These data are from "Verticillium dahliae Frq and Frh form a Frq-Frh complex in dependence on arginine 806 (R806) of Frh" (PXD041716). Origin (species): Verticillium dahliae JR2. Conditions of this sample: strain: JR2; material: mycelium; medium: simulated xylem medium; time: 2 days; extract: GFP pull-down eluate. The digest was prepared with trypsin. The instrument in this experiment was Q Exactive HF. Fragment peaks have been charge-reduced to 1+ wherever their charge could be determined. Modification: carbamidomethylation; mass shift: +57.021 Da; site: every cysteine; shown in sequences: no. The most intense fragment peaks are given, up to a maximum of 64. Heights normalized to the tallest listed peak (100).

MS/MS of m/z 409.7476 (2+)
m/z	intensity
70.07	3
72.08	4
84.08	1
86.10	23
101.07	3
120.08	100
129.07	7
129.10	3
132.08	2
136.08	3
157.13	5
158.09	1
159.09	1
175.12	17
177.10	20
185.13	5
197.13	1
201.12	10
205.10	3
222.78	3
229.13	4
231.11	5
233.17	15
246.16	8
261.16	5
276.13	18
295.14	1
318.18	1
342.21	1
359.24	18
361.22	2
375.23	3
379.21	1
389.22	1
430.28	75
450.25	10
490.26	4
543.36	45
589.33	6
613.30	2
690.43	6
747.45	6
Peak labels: 84.08 is Imm-K-NH3 | 86.10 is Imm-L/I | 157.13 is int. LA-CO | 158.09 is y1-NH3 | 175.12 is y1 | 185.13 is int. LA | 229.13 is y2-NH3 | 246.16 is y2 | 276.13 is b2 | 342.21 is y3-NH3 | 359.24 is y3 | 361.22 is a3 | 430.28 is y4 | 543.36 is y5
Proposed peptides:
1. M[Oxidation]KLALAR - near certain
Modified residues: oxidation on M1; Formula: C35H67N11O9S; Monoisotopic mass: 817.4844 Da; Mass error: -4.6 ppm; Taxon: Verticillium dahliae; Precursor neutral mass: 817.481 Da